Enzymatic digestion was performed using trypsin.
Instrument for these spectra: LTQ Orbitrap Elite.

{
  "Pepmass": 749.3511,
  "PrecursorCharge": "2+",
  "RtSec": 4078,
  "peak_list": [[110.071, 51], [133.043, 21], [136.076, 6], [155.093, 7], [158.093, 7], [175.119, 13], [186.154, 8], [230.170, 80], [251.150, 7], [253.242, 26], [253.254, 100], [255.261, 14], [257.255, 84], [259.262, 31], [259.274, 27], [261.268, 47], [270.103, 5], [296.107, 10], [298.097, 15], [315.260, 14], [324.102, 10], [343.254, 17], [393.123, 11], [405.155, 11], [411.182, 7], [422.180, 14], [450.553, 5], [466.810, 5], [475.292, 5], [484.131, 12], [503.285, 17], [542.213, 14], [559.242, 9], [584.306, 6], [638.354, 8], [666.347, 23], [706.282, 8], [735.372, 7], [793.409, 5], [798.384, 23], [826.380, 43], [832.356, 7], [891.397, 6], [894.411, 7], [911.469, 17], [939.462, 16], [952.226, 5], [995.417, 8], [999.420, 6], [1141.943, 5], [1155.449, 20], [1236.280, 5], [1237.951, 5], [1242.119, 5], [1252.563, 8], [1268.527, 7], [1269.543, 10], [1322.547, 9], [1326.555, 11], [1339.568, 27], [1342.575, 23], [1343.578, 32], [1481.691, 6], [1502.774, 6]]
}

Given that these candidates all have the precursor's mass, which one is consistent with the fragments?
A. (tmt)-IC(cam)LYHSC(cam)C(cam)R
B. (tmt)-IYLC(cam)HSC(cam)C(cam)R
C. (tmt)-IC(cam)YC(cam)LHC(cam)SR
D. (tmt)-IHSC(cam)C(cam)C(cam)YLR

The answer is C. b and y ion matches: 5 for A, 3 for B, 11 for C and 3 for D.

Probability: 0.99
Fragment annotation: intact tag = 230.170, imm. H = 110.071, b4 = 826.380, a4 = 798.384, b3 = 666.347, imm. C(cam) = 133.043, y8 = 1155.449, b2 = 503.285, a5 = 911.469, b1 = 343.254, b5 = 939.462, y3 = 422.180, a1 = 315.260, y4-NH3 = 542.213, y1 = 175.119, internal C(cam)YC(cam) = 484.131, y3-NH3 = 405.155, y4 = 559.242, a3 = 638.354, y7 = 995.417, y1-NH3 = 158.093, y6 = 832.356, internal C(cam)LH = 411.182, imm. Y = 136.076, a2 = 475.292